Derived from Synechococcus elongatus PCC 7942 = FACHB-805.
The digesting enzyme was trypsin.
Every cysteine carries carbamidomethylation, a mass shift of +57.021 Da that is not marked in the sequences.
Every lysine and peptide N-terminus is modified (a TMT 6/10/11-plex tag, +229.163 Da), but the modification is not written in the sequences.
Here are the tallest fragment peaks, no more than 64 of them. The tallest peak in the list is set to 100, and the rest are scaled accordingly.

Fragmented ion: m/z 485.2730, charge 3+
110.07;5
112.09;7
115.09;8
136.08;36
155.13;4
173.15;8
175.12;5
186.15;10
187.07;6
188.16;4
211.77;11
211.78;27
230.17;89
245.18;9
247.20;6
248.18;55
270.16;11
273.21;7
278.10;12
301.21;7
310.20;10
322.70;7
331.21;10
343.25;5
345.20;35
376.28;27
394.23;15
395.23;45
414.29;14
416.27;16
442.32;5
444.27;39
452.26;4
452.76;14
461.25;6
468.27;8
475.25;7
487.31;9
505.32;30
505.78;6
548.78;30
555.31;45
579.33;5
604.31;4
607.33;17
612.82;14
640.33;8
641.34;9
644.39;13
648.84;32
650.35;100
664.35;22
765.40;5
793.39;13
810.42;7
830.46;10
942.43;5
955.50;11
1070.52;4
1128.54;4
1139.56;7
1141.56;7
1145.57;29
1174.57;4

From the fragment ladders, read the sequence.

For the precursor at m/z 485.2730 in charge state 3+, the neutral mass is 1452.797 Da.

b ions, from the N-terminus, starting at a proton (1.007):
b1 345.20: +344.19 = D with the terminal +229.16
b2 444.27: +99.07 = V
b3 607.33: +163.06 = Y
b4 664.35: +57.02 = G
b5 793.39: +129.04 = E
What remains between the final b ion and the whole peptide (MH+, less water)? 642.40 = a gap, not read here

These steps get as far as DVYGE<gap 642.40>, leaving the gaps open.

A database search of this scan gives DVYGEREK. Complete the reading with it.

642.40: REK[TMT6plex], 642.402 by calculation
Peptide mass: 1452.798 Da (calculated).

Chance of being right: 0.99
Assignments: [(376.28, "y1"), (505.32, "y2"), (331.21, "y3^2+"), (505.78, "y6^2+"), (555.31, "y7^2+"), (345.20, "b1"), (444.27, "b2"), (607.33, "b3"), (664.35, "b4"), (793.39, "b5"), (475.25, "b6^2+"), (487.31, "y2-H2O"), (644.39, "y3-NH3"), (322.70, "y3-NH3^2+"), (830.46, "y5-NH3"), (416.27, "a2"), (579.33, "a3"), (765.40, "a5"), (112.09, "imm(R-NH3)"), (136.08, "imm(Y)"), (230.17, "whole tag")]